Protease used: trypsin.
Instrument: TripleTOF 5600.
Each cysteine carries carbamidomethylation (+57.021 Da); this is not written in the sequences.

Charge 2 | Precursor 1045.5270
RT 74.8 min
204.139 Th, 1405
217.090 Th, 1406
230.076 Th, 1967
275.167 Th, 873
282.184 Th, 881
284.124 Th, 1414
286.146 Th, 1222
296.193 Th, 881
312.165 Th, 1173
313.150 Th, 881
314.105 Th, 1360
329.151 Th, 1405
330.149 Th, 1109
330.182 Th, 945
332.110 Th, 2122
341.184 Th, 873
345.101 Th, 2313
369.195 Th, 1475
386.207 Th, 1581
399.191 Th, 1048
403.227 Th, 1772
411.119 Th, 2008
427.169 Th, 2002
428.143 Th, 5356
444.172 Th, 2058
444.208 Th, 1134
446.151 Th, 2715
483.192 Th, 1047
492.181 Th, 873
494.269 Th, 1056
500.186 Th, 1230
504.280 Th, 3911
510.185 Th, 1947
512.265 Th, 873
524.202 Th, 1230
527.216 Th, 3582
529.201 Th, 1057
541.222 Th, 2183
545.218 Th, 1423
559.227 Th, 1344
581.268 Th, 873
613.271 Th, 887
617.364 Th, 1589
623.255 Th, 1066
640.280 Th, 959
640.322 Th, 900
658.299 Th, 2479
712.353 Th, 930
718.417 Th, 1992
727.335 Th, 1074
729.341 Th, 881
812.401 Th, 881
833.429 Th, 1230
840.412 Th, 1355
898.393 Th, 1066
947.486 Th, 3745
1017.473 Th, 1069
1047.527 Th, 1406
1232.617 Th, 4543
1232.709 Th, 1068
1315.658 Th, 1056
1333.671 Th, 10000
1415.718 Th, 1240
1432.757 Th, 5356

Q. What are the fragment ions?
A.
275.167: y3 +AGK
403.227: y4 +Q
504.280: y5 +T
617.364: y6 +L
718.417: y7 +T
833.429: y8 +D
947.486: y9 +N
1232.617: y11 +WV
1333.671: y12 +T
1432.757: y13 +V
329.151: b3 +VND
444.172: b4 +D
545.218: b5 +T
658.299: b6 +I
386.207: y4-17
1315.658: y12-18
1415.718: y13-17
527.216: b5-18
840.412: b8-18
230.076: ND internal
332.110: DDT internal
345.101: NDD internal
444.208: NDTL internal
446.151: NDDT internal

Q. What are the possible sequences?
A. VNDDTIVTWVNDTLTQAGK
Est. probability: 0.99

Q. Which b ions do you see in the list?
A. b3, b4, b5 and b6.

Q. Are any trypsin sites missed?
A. The peptide contains none.